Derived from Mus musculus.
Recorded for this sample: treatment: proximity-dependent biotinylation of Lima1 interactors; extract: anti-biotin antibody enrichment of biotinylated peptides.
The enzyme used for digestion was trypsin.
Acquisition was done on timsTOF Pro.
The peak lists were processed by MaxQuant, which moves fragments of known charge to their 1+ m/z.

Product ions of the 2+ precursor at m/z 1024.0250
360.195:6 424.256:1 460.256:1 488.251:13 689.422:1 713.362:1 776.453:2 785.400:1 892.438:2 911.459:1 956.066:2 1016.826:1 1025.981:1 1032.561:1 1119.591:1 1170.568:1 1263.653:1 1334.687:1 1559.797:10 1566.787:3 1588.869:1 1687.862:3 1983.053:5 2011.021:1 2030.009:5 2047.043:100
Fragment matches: 689.422 is y7, 776.453 is y8 +S, 1032.561 is y11 +QGA, 1119.591 is y12 +S, 1263.653 is y14 +GS, 1334.687 is y15 +A, 1559.797 is y17 +PQ, 1687.862 is y18 +Q, 360.195 is b3 +M[Oxidation]VL, 488.251 is b4 +Q, 713.362 is b6 +PQ, 424.256 is b4-CH4SO, 460.256 is a4, 2047.043 is prec
Proposed peptides:
  M[Oxidation]VLQPQAGSSQGASSGLSVVK (very likely)
Mods: oxidation on M1
Elemental formula: C85H147N25O31S
Precursor error: -3.0 ppm
Share of listed intensity explained: 86%
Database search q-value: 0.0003